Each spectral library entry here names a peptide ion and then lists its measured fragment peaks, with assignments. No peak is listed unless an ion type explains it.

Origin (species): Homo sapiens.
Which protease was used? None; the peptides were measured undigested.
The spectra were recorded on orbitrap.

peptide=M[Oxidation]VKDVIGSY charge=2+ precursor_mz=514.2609
72.080, 15% "immonium V"
84.082, 22% "immonium K-17"
86.097, 68% "immonium L/I"
88.040, 2% "immonium D"
104.053, 5% "immonium M"
117.066, 4% "int GS-28"
136.076, 63% "immonium Y"
143.119, 1% "int IG-28"
145.061, 7% "int GS"
171.113, 3% "int IG"
182.082, 100% "y1"
219.117, 14% "a2"
244.131, 2% "int KD"
247.111, 5% "b2"
251.103, 5% "y2-18"
269.114, 24% "y2"
308.125, 17% "y3-18"
326.137, 5% "y3"
343.200, 2% "int VKD"
456.282, 5% "int KDVI"
490.232, 8% "b4"
525.304, 3% "b5-64"
561.309, 7% "a5"
589.302, 22% "b5"
674.389, 4% "a6"
695.411, 3% "b7-64"
702.384, 11% "b6"
759.406, 8% "b7"
781.399, 1% "y7"
Assignment confidence: near certain, 99%

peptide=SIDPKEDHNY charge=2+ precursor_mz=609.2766
84.081, 6% "immonium K-17"
86.097, 8% "immonium L/I"
87.056, 4% "immonium N"
110.071, 6% "immonium H"
136.076, 18% "immonium Y"
173.129, 93% "a2"
182.081, 3% "y1"
201.123, 31% "b2"
226.155, 5% "int PK"
279.098, 3% "y2-17"
316.151, 7% "b3"
433.182, 6% "y3"
443.189, 8% "y7-17^2"
677.250, 5% "y5"
885.369, 7% "y7-17"
902.398, 100% "y7"
1017.416, 7% "y8"
1217.544, 38% "parent"
Assignment confidence: near certain, 98%

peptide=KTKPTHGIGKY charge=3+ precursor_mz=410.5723
101.108, 6% "a1"
110.072, 16% "immonium H"
136.076, 100% "immonium Y"
171.113, 4% "b3-17^2"
182.082, 50% "y1"
186.124, 47% "int GK"
195.089, 3% "int HG"
212.139, 13% "b2-18"
213.124, 6% "b2-17"
230.150, 28% "b2"
308.174, 4% "int HGI"
310.178, 7% "y2"
337.687, 7% "y6^2"
356.230, 3% "int GIGK"
365.194, 3% "int HGIG"
367.199, 15% "y3"
393.191, 8% "int PTHG"
404.899, 3% "parent-17^3"
464.264, 5% "int KPTH"
500.781, 3% "y9^2"
506.274, 13% "int PTHGI"
537.304, 30% "y5"
563.295, 7% "int PTHGIG"
674.363, 10% "y6"
775.418, 4% "y7"
854.452, 3% "y8-18"
872.462, 72% "y8"
920.541, 6% "b9"
1229.701, 53% "parent"
Assignment confidence: near certain, 99%

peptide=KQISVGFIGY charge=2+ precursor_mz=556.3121
84.045, 2% "immonium Q-17"
84.082, 23% "immonium K-17"
86.097, 100% "immonium L/I"
120.081, 30% "immonium F"
136.076, 46% "immonium Y"
171.114, 8% "int IG"
182.081, 80% "y1"
205.097, 5% "int GF"
214.155, 1% "int QI-28"
239.103, 73% "y2"
239.150, 2% "b2-18"
242.150, 1% "int QI"
257.162, 2% "b2"
318.181, 3% "int GFI"
352.186, 5% "y3"
352.233, 2% "b3-18"
370.246, 8% "b3"
391.197, 4% "int SVGF"
457.279, 2% "b4"
538.332, 2% "b5-18"
613.365, 17% "b6"
732.440, 6% "a7"
742.421, 3% "b7-18"
743.411, 3% "b7-17"
760.434, 63% "b7"
845.524, 3% "a8"
855.508, 2% "b8-18"
873.521, 18% "b8"
930.549, 4% "b9"
Assignment confidence: near certain, 99%